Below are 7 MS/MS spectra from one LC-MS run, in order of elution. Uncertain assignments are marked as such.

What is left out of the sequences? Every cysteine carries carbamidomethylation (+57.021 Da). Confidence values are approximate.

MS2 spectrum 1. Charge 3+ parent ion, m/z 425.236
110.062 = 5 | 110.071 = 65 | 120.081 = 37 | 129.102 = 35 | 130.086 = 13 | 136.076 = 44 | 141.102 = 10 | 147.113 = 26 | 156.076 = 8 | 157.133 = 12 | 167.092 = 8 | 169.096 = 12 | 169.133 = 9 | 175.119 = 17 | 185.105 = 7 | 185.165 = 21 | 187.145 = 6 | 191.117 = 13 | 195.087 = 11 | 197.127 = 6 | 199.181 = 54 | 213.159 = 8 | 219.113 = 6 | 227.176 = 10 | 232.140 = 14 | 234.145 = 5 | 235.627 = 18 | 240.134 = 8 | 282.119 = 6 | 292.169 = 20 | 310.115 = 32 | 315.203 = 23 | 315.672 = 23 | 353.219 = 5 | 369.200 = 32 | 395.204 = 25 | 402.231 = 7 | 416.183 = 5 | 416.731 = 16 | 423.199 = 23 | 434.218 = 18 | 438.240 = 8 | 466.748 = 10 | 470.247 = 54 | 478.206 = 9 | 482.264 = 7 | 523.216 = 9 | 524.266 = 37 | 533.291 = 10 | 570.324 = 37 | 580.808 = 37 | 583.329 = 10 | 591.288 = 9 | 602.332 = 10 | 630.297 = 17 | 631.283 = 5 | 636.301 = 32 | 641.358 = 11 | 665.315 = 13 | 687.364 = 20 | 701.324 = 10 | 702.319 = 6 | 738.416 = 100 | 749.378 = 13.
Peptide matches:
1. LLDGHPAPASPAK - 99%
Modified residues: none | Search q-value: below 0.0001
Peaks accounted for:
110.062 = 5 <none> | 110.071 = 65 <imm. H> | 120.081 = 37 <none> | 129.102 = 35 <y1-H2O> | 130.086 = 13 <y1-NH3> | 136.076 = 44 <none> | 141.102 = 10 <none> | 147.113 = 26 <y1> | 156.076 = 8 <none> | 157.133 = 12 <none> | 167.092 = 8 <none> | 169.096 = 12 <none> | 169.133 = 9 <none> | 175.119 = 17 <none> | 185.105 = 7 <none> | 185.165 = 21 <none> | 187.145 = 6 <none> | 191.117 = 13 <none> | 195.087 = 11 <none> | 197.127 = 6 <none> | 199.181 = 54 <a2> | 213.159 = 8 <none> | 219.113 = 6 <none> | 227.176 = 10 <b2> | 232.140 = 14 <none> | 234.145 = 5 <none> | 235.627 = 18 <none> | 240.134 = 8 <internal-APA> | 282.119 = 6 <none> | 292.169 = 20 <none> | 310.115 = 32 <internal-DGH> | 315.203 = 23 <y3> | 315.672 = 23 <none> | 353.219 = 5 <none> | 369.200 = 32 <none> | 395.204 = 25 <none> | 402.231 = 7 <y4> | 416.183 = 5 <none> | 416.731 = 16 <none> | 423.199 = 23 <internal-LDGH> | 434.218 = 18 <none> | 438.240 = 8 <y9++> | 466.748 = 10 <y10++> | 470.247 = 54 <none> | 478.206 = 9 <none> | 482.264 = 7 <none> | 523.216 = 9 <none> | 524.266 = 37 <y11++> | 533.291 = 10 <none> | 570.324 = 37 <y6> | 580.808 = 37 <y12++> | 583.329 = 10 <none> | 591.288 = 9 <none> | 602.332 = 10 <none> | 630.297 = 17 <none> | 631.283 = 5 <none> | 636.301 = 32 <none> | 641.358 = 11 <y7> | 665.315 = 13 <none> | 687.364 = 20 <none> | 701.324 = 10 <none> | 702.319 = 6 <none> | 738.416 = 100 <y8> | 749.378 = 13 <none>.

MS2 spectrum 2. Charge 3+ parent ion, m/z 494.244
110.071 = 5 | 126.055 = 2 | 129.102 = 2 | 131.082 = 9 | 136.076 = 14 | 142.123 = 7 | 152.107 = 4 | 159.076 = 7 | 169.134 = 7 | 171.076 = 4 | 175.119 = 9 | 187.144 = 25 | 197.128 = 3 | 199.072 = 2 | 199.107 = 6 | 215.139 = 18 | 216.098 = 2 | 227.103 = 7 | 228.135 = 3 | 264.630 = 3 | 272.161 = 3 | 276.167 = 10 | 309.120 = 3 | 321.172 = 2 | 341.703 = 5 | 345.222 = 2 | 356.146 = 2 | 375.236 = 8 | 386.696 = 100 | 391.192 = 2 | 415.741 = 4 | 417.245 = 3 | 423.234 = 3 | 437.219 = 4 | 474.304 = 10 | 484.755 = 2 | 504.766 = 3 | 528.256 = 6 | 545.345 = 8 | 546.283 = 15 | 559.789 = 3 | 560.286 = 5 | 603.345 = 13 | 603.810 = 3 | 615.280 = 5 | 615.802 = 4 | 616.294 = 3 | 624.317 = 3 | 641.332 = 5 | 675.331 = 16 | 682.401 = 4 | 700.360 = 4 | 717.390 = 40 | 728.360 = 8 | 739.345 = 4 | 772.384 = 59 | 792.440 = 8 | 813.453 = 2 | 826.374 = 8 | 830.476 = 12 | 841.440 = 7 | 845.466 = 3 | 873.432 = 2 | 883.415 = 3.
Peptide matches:
1. ESQQYYHSLAVR - 90%
Modified residues: none | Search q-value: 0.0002
Peaks accounted for:
110.071 = 5 <imm. H> | 126.055 = 2 <none> | 129.102 = 2 <none> | 131.082 = 9 <none> | 136.076 = 14 <imm. Y> | 142.123 = 7 <none> | 152.107 = 4 <none> | 159.076 = 7 <none> | 169.134 = 7 <none> | 171.076 = 4 <none> | 175.119 = 9 <y1> | 187.144 = 25 <none> | 197.128 = 3 <none> | 199.072 = 2 <b2-H2O> | 199.107 = 6 <none> | 215.139 = 18 <none> | 216.098 = 2 <none> | 227.103 = 7 <none> | 228.135 = 3 <none> | 264.630 = 3 <none> | 272.161 = 3 <none> | 276.167 = 10 <none> | 309.120 = 3 <none> | 321.172 = 2 <none> | 341.703 = 5 <y6++> | 345.222 = 2 <y3> | 356.146 = 2 <none> | 375.236 = 8 <none> | 386.696 = 100 <none> | 391.192 = 2 <none> | 415.741 = 4 <none> | 417.245 = 3 <none> | 423.234 = 3 <y7++> | 437.219 = 4 <none> | 474.304 = 10 <none> | 484.755 = 2 <none> | 504.766 = 3 <y8++> | 528.256 = 6 <none> | 545.345 = 8 <y5> | 546.283 = 15 <none> | 559.789 = 3 <y9-H2O++> | 560.286 = 5 <y9-NH3++> | 603.345 = 13 <none> | 603.810 = 3 <none> | 615.280 = 5 <none> | 615.802 = 4 <none> | 616.294 = 3 <none> | 624.317 = 3 <y10-NH3++> | 641.332 = 5 <none> | 675.331 = 16 <none> | 682.401 = 4 <y6> | 700.360 = 4 <none> | 717.390 = 40 <none> | 728.360 = 8 <none> | 739.345 = 4 <none> | 772.384 = 59 <none> | 792.440 = 8 <none> | 813.453 = 2 <none> | 826.374 = 8 <none> | 830.476 = 12 <none> | 841.440 = 7 <none> | 845.466 = 3 <y7> | 873.432 = 2 <none> | 883.415 = 3 <none>.
Apparently also in the isolation window: SAINEVVTR (2+, m/z 494.78): 159.076: b2, 272.161: b3, 276.167: y2, 375.236: y3, 474.304: y4, 603.345: y5, 717.390: y6, 830.476: y7

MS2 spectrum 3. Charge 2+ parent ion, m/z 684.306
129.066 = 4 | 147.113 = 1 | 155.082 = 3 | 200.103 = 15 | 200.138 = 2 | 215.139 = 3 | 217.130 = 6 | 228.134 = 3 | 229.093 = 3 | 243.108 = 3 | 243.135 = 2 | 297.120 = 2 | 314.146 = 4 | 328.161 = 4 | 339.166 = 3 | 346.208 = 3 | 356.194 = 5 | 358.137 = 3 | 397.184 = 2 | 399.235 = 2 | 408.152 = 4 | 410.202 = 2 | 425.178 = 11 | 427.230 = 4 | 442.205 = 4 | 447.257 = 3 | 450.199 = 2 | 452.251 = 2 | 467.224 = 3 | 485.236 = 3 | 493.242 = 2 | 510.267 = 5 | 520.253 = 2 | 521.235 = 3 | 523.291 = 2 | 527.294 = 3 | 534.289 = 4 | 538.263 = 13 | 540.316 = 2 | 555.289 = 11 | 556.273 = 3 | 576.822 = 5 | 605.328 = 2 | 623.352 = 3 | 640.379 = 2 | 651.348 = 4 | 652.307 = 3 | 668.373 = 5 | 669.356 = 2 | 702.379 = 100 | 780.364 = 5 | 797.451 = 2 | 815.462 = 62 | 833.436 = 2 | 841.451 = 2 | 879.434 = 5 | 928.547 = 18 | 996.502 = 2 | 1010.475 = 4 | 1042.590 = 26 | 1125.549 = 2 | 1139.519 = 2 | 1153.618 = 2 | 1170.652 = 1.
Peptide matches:
1. NNEMVQFNTDR - 80%
2. NNEMVQNFTDR - 10%
The order of two neighbouring residues is in doubt.
Peaks accounted for (best match):
129.066 = 4 <none> | 147.113 = 1 <none> | 155.082 = 3 <none> | 200.103 = 15 <none> | 200.138 = 2 <none> | 215.139 = 3 <none> | 217.130 = 6 <none> | 228.134 = 3 <none> | 229.093 = 3 <b2> | 243.108 = 3 <none> | 243.135 = 2 <none> | 297.120 = 2 <none> | 314.146 = 4 <none> | 328.161 = 4 <none> | 339.166 = 3 <none> | 346.208 = 3 <none> | 356.194 = 5 <none> | 358.137 = 3 <b3> | 397.184 = 2 <none> | 399.235 = 2 <none> | 408.152 = 4 <none> | 410.202 = 2 <none> | 425.178 = 11 <none> | 427.230 = 4 <none> | 442.205 = 4 <none> | 447.257 = 3 <none> | 450.199 = 2 <none> | 452.251 = 2 <none> | 467.224 = 3 <none> | 485.236 = 3 <none> | 493.242 = 2 <none> | 510.267 = 5 <none> | 520.253 = 2 <none> | 521.235 = 3 <none> | 523.291 = 2 <none> | 527.294 = 3 <none> | 534.289 = 4 <none> | 538.263 = 13 <none> | 540.316 = 2 <none> | 555.289 = 11 <none> | 556.273 = 3 <none> | 576.822 = 5 <none> | 605.328 = 2 <none> | 623.352 = 3 <none> | 640.379 = 2 <none> | 651.348 = 4 <none> | 652.307 = 3 <y5> | 668.373 = 5 <none> | 669.356 = 2 <none> | 702.379 = 100 <none> | 780.364 = 5 <y6> | 797.451 = 2 <none> | 815.462 = 62 <none> | 833.436 = 2 <none> | 841.451 = 2 <none> | 879.434 = 5 <y7> | 928.547 = 18 <none> | 996.502 = 2 <none> | 1010.475 = 4 <y8> | 1042.590 = 26 <none> | 1125.549 = 2 <none> | 1139.519 = 2 <y9> | 1153.618 = 2 <none> | 1170.652 = 1 <none>.

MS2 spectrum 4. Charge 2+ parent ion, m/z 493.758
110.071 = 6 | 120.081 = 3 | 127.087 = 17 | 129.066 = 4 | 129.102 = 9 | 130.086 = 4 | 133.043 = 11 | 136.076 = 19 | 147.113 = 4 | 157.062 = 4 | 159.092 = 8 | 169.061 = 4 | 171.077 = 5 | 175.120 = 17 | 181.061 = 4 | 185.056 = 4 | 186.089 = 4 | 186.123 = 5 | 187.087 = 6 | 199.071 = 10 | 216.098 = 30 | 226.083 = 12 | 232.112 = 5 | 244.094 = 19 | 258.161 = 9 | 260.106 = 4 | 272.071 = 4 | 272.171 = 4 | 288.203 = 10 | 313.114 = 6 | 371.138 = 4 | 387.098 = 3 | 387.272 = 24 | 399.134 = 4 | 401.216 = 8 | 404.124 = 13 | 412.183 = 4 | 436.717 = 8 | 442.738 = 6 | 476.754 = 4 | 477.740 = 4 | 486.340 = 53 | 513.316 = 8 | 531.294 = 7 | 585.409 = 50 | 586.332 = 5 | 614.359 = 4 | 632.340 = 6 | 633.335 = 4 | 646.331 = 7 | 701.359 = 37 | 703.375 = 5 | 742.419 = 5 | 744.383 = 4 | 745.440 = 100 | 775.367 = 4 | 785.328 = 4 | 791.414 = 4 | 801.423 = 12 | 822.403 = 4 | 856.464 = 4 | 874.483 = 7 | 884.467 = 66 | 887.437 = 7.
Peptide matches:
1. GQPADVFPR - 90%
Modified residues: none | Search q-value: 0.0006
Peaks accounted for:
110.071 = 6 <none> | 120.081 = 3 <imm. F> | 127.087 = 17 <none> | 129.066 = 4 <none> | 129.102 = 9 <none> | 130.086 = 4 <none> | 133.043 = 11 <none> | 136.076 = 19 <none> | 147.113 = 4 <none> | 157.062 = 4 <none> | 159.092 = 8 <none> | 169.061 = 4 <b2-NH3> | 171.077 = 5 <none> | 175.120 = 17 <y1> | 181.061 = 4 <none> | 185.056 = 4 <none> | 186.089 = 4 <b2> | 186.123 = 5 <none> | 187.087 = 6 <none> | 199.071 = 10 <none> | 216.098 = 30 <none> | 226.083 = 12 <none> | 232.112 = 5 <none> | 244.094 = 19 <none> | 258.161 = 9 <none> | 260.106 = 4 <none> | 272.071 = 4 <none> | 272.171 = 4 <y2> | 288.203 = 10 <none> | 313.114 = 6 <none> | 371.138 = 4 <none> | 387.098 = 3 <none> | 387.272 = 24 <none> | 399.134 = 4 <none> | 401.216 = 8 <y7++> | 404.124 = 13 <none> | 412.183 = 4 <none> | 436.717 = 8 <none> | 442.738 = 6 <none> | 476.754 = 4 <none> | 477.740 = 4 <none> | 486.340 = 53 <none> | 513.316 = 8 <none> | 531.294 = 7 <none> | 585.409 = 50 <none> | 586.332 = 5 <none> | 614.359 = 4 <none> | 632.340 = 6 <none> | 633.335 = 4 <y5> | 646.331 = 7 <none> | 701.359 = 37 <none> | 703.375 = 5 <none> | 742.419 = 5 <none> | 744.383 = 4 <none> | 745.440 = 100 <none> | 775.367 = 4 <none> | 785.328 = 4 <none> | 791.414 = 4 <none> | 801.423 = 12 <y7> | 822.403 = 4 <none> | 856.464 = 4 <none> | 874.483 = 7 <none> | 884.467 = 66 <none> | 887.437 = 7 <none>.

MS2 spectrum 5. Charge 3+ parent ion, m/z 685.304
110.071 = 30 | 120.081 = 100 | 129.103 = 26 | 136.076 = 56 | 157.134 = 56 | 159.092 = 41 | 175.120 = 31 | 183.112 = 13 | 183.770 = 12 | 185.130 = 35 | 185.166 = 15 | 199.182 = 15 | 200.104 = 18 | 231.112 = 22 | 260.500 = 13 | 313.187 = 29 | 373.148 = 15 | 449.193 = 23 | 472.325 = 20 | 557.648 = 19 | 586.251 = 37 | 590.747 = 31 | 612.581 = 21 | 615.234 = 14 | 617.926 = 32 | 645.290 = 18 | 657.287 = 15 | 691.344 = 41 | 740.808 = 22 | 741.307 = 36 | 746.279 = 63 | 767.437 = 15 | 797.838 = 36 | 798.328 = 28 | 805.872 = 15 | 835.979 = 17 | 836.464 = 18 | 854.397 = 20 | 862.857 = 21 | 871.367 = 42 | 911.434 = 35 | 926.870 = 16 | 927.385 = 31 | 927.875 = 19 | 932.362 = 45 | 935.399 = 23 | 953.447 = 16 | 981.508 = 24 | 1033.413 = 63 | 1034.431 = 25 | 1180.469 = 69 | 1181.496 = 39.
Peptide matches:
1. LAQFNNWFTWCHNCR - 99%
Modified residues: only the fixed ones | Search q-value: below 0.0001
Peaks accounted for:
110.071 = 30 <imm. H> | 120.081 = 100 <imm. F> | 129.103 = 26 <none> | 136.076 = 56 <none> | 157.134 = 56 <a2> | 159.092 = 41 <imm. W> | 175.120 = 31 <y1> | 183.112 = 13 <none> | 183.770 = 12 <none> | 185.130 = 35 <b2> | 185.166 = 15 <none> | 199.182 = 15 <none> | 200.104 = 18 <internal-AQ> | 231.112 = 22 <none> | 260.500 = 13 <none> | 313.187 = 29 <b3> | 373.148 = 15 <none> | 449.193 = 23 <y3> | 472.325 = 20 <none> | 557.648 = 19 <none> | 586.251 = 37 <y4> | 590.747 = 31 <y8++> | 612.581 = 21 <none> | 615.234 = 14 <none> | 617.926 = 32 <none> | 645.290 = 18 <none> | 657.287 = 15 <none> | 691.344 = 41 <none> | 740.808 = 22 <y10++> | 741.307 = 36 <y10++ isotope> | 746.279 = 63 <y5> | 767.437 = 15 <none> | 797.838 = 36 <y11++> | 798.328 = 28 <none> | 805.872 = 15 <none> | 835.979 = 17 <none> | 836.464 = 18 <none> | 854.397 = 20 <none> | 862.857 = 21 <y12-NH3++> | 871.367 = 42 <y12++> | 911.434 = 35 <none> | 926.870 = 16 <y13-NH3++> | 927.385 = 31 <none> | 927.875 = 19 <none> | 932.362 = 45 <y6> | 935.399 = 23 <y13++> | 953.447 = 16 <none> | 981.508 = 24 <none> | 1033.413 = 63 <y7> | 1034.431 = 25 <none> | 1180.469 = 69 <y8> | 1181.496 = 39 <none>.

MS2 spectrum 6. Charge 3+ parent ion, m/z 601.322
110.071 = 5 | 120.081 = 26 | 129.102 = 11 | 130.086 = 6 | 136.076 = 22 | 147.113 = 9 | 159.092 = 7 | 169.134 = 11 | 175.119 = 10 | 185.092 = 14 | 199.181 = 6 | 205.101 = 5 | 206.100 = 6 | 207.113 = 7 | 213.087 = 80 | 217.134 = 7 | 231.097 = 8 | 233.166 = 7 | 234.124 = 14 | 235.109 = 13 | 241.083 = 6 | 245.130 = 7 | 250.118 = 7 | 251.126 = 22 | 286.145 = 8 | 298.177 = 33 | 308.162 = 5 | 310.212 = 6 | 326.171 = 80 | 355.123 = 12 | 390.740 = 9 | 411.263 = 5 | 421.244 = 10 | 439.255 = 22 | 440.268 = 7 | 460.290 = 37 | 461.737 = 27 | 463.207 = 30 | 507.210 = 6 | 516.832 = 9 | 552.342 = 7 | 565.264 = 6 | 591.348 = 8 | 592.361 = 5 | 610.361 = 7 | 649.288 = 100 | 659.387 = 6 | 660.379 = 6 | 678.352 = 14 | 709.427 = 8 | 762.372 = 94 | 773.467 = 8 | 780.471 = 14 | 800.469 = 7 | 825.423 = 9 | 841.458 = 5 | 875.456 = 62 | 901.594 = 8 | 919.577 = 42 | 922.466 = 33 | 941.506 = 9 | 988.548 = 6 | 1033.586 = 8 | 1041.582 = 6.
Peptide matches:
1. EENYSFLPLVHNVIK - 90%
Modified residues: none | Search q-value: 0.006
Peaks accounted for:
110.071 = 5 <imm. H> | 120.081 = 26 <imm. F> | 129.102 = 11 <y1-H2O> | 130.086 = 6 <y1-NH3> | 136.076 = 22 <imm. Y> | 147.113 = 9 <y1> | 159.092 = 7 <none> | 169.134 = 11 <none> | 175.119 = 10 <none> | 185.092 = 14 <none> | 199.181 = 6 <none> | 205.101 = 5 <none> | 206.100 = 6 <none> | 207.113 = 7 <none> | 213.087 = 80 <none> | 217.134 = 7 <none> | 231.097 = 8 <a2> | 233.166 = 7 <none> | 234.124 = 14 <none> | 235.109 = 13 <none> | 241.083 = 6 <b2-H2O> | 245.130 = 7 <none> | 250.118 = 7 <none> | 251.126 = 22 <none> | 286.145 = 8 <none> | 298.177 = 33 <none> | 308.162 = 5 <none> | 310.212 = 6 <none> | 326.171 = 80 <none> | 355.123 = 12 <b3-H2O> | 390.740 = 9 <none> | 411.263 = 5 <none> | 421.244 = 10 <none> | 439.255 = 22 <none> | 440.268 = 7 <none> | 460.290 = 37 <y8++> | 461.737 = 27 <none> | 463.207 = 30 <none> | 507.210 = 6 <none> | 516.832 = 9 <y9++> | 552.342 = 7 <none> | 565.264 = 6 <none> | 591.348 = 8 <none> | 592.361 = 5 <none> | 610.361 = 7 <y5> | 649.288 = 100 <none> | 659.387 = 6 <none> | 660.379 = 6 <none> | 678.352 = 14 <none> | 709.427 = 8 <y6> | 762.372 = 94 <none> | 773.467 = 8 <none> | 780.471 = 14 <none> | 800.469 = 7 <none> | 825.423 = 9 <none> | 841.458 = 5 <none> | 875.456 = 62 <none> | 901.594 = 8 <none> | 919.577 = 42 <y8> | 922.466 = 33 <none> | 941.506 = 9 <none> | 988.548 = 6 <none> | 1033.586 = 8 <none> | 1041.582 = 6 <none>.

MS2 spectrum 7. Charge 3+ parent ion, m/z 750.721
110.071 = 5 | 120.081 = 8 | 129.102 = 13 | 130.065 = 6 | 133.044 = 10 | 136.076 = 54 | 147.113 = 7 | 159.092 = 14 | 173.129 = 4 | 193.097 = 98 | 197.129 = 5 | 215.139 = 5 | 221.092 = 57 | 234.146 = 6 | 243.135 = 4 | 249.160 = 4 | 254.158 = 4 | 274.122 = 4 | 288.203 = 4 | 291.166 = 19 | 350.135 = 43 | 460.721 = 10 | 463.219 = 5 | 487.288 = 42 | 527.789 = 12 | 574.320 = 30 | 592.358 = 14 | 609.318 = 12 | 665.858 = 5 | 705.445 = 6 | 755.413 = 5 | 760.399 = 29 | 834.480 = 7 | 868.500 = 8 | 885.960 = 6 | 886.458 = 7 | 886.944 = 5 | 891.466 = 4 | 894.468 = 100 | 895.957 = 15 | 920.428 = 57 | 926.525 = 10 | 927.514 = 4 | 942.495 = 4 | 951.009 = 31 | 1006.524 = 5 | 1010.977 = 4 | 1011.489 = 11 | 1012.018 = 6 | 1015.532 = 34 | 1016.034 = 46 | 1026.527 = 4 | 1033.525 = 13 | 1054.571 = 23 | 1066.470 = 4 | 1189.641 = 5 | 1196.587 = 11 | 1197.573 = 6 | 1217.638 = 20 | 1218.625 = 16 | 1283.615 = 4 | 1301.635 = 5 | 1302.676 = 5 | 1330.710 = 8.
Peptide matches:
1. GYELPRPIQYLCWSPVGSK - 99%
Modified residues: only the fixed ones | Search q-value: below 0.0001
Peaks accounted for:
110.071 = 5 <none> | 120.081 = 8 <none> | 129.102 = 13 <y1-H2O> | 130.065 = 6 <none> | 133.044 = 10 <imm. C(cam)> | 136.076 = 54 <imm. Y> | 147.113 = 7 <y1> | 159.092 = 14 <imm. W> | 173.129 = 4 <none> | 193.097 = 98 <a2> | 197.129 = 5 <internal-PV> | 215.139 = 5 <internal-EL-CO> | 221.092 = 57 <b2> | 234.146 = 6 <y2> | 243.135 = 4 <internal-EL> | 249.160 = 4 <none> | 254.158 = 4 <none> | 274.122 = 4 <internal-LC> | 288.203 = 4 <none> | 291.166 = 19 <y3> | 350.135 = 43 <b3> | 460.721 = 10 <y8++> | 463.219 = 5 <b4> | 487.288 = 42 <y5> | 527.789 = 12 <b9++> | 574.320 = 30 <y6> | 592.358 = 14 <internal-PRPIQ> | 609.318 = 12 <b10++> | 665.858 = 5 <b11++> | 705.445 = 6 <none> | 755.413 = 5 <none> | 760.399 = 29 <y7> | 834.480 = 7 <none> | 868.500 = 8 <none> | 885.960 = 6 <y15-NH3++> | 886.458 = 7 <y15-NH3++ isotope> | 886.944 = 5 <none> | 891.466 = 4 <none> | 894.468 = 100 <y15++> | 895.957 = 15 <none> | 920.428 = 57 <y8> | 926.525 = 10 <none> | 927.514 = 4 <none> | 942.495 = 4 <y16-NH3++> | 951.009 = 31 <y16++> | 1006.524 = 5 <y17-H2O++> | 1010.977 = 4 <none> | 1011.489 = 11 <none> | 1012.018 = 6 <none> | 1015.532 = 34 <y17++> | 1016.034 = 46 <y17++ isotope> | 1026.527 = 4 <none> | 1033.525 = 13 <y9> | 1054.571 = 23 <b9> | 1066.470 = 4 <none> | 1189.641 = 5 <a10> | 1196.587 = 11 <y10> | 1197.573 = 6 <none> | 1217.638 = 20 <b10> | 1218.625 = 16 <none> | 1283.615 = 4 <none> | 1301.635 = 5 <none> | 1302.676 = 5 <none> | 1330.710 = 8 <b11>.

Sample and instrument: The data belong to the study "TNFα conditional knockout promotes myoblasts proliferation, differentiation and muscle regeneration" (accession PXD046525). The sample material stems from Mus musculus. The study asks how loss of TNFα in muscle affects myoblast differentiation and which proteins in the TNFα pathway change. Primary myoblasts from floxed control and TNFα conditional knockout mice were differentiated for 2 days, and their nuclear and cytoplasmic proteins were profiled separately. Nuclear/cytoplasmic protein kit extraction, sonication, acetone precipitation, trypsin digestion, DTT/IAA; nanoLC (EASY-nLC 1200, 25 cm C18, 90 min gradient) on Orbitrap Exploris 480 with FAIMS (-45/-65 V), DDA top-25 HCD. Sample details: material: primary myoblasts; genotype: floxed control (Tnf flox); time: 2 days differentiation; extract: nuclear protein fraction. Proteolytic enzyme: trypsin. MS/MS on Orbitrap Exploris 480, fragmentation by HCD.